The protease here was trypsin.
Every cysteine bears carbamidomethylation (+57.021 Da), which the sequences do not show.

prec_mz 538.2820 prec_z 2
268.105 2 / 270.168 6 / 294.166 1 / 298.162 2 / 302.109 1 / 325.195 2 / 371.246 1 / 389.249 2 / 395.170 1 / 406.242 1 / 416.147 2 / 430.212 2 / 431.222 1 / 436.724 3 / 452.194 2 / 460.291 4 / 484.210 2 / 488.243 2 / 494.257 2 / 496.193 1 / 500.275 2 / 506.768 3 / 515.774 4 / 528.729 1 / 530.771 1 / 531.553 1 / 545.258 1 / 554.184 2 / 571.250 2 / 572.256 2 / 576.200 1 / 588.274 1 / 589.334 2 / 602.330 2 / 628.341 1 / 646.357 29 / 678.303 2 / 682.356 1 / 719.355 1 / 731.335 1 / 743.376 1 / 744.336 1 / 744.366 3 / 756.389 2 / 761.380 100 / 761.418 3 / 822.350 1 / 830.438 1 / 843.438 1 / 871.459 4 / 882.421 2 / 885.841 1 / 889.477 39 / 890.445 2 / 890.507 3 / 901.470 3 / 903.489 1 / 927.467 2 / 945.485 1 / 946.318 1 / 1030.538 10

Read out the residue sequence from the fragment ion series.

The precursor, m/z 538.2820 with charge state 2+, has neutral mass 1074.549 Da.

Beginning at water plus a proton (19.018), read the y ions from the C-terminus:
y ion 389.249: +370.231 = an unassigned stretch
y ion 460.291: +71.042 = A
y ion 589.334: +129.043 = E
y ion 646.357: +57.023 = G
y ion 761.380: +115.023 = D
y ion 889.477: +128.097 = K
Beyond the last y ion, up to the whole peptide (MH+): 186.08 = W

These singly charged ions give only part of the sequence: WKDGEA(370.231 Da).

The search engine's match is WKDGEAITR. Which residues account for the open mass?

ITR weighs 370.233, for the gap of 370.231.
Total: 1074.546 Da calculated, 1074.549 Da from the precursor.

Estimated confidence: 99%
What each peak is: 371.25 y3-H2O+ | 389.25 y3+ | 430.21 b3+ | 460.29 y4+ | 589.33 y5+ | 628.34 y6-H2O+ | 646.36 y6+ | 743.38 y7-H2O+ | 744.37 y7-NH3+ | 761.38 y7+ | 871.46 y8-H2O+ | 889.48 y8+